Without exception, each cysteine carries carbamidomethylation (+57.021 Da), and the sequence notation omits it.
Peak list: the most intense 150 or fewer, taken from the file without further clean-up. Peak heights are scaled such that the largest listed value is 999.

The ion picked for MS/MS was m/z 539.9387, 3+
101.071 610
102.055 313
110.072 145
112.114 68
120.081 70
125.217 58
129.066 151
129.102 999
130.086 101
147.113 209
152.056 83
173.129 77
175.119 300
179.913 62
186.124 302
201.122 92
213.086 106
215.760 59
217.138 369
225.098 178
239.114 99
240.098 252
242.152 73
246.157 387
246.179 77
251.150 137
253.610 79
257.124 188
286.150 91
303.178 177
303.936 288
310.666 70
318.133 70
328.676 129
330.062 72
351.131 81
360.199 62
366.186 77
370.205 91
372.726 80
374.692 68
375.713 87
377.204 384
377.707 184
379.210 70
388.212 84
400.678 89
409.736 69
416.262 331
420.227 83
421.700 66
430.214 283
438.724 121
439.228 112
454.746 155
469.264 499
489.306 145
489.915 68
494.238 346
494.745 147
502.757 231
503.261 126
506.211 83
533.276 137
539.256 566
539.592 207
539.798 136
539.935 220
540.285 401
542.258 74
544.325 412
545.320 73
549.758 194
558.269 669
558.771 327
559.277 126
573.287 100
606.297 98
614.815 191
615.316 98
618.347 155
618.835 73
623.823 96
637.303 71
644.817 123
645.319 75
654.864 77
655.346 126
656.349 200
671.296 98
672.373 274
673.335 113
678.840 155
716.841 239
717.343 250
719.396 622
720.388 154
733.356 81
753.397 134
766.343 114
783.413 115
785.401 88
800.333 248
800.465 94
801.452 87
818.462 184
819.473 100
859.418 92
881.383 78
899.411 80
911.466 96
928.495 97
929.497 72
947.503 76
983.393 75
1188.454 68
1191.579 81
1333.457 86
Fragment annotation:
ion	m/z
immonium E	102.055
y1-H2O	129.102
y1-NH3	130.086
y1	147.113
b2	186.124
y2	246.179
y6^2	360.199
b8^2	400.678
y7^2	409.736
y4	489.306
prec^3	539.935
b6	542.258
y5	618.347
y11^2	644.817
y11^2 isotope	645.319
b7	671.296
y12^2	673.335
y13^2	716.841
y13^2 isotope	717.343
y6	719.396
b8	800.333
y7-H2O	800.465
y7	818.462
y7 isotope	819.473
b9	899.411
y8	947.503
y10	1191.579
First choice: GKSGPDEEVTEDKVK
How sure: 99%
Formula: C67H112N18O28; Mass error: +3.0 ppm; Matched intensity: 26%; Bonds covered: 12 of 14; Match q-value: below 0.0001; Source protein: Ankyrin-3 (Ank3, G5E8K5); Residues: 1729-1743; Protein's organism: Mus musculus; Residues whose order the peaks leave open: G1-K2, D12-K13
Another precursor seems to contribute: LHHQSQQQQIQQQQLQR, 4+, precursor 539.78. Ions: y1 175.119, b2 251.150, y2 303.178, b3 388.212, y3 416.262, b7 859.418, y7 928.495

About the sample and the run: The sample material stems from Mus musculus. Recorded for this sample: genotype: wild type; health: healthy. The peptides come from proteins digested with trypsin. Precursors were fragmented using HCD; instrument: Q Exactive HF-X.